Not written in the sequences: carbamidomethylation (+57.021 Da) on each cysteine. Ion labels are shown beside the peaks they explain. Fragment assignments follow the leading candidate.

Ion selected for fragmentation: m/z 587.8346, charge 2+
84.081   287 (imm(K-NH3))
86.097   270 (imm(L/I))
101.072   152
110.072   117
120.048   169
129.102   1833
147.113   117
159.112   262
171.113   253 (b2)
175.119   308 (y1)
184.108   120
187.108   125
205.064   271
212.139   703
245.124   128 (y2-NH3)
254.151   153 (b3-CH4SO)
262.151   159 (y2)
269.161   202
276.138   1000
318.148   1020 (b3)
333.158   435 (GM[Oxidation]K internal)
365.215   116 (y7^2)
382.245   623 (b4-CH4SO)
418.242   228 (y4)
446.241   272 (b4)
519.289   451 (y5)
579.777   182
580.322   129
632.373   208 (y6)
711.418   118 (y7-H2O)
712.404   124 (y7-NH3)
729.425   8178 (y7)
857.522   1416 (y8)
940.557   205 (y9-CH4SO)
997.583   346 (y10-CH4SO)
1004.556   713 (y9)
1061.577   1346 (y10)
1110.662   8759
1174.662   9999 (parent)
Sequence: LGM[Oxidation]KPITGVSR - very high, 99%
Monoisotopic mass: 1173.6540 Da
Mass error: +0.6 ppm
Bonds covered: 9 of 10
Measured neutral mass: 1173.655 Da
Residues whose order the peaks leave open: G8-V9

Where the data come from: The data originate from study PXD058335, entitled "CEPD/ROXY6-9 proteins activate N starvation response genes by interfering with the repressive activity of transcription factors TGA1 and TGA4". Sample from Arabidopsis thaliana. Recorded for this sample: strain: Col-0; material: root; treatment: biotin 150 µM, 1 h; extract: streptavidin pull-down of biotinylated proteins. Digestion: trypsin. Source instrument: Q Exactive HF. Charge deconvolution was applied to those fragments whose charge was readable.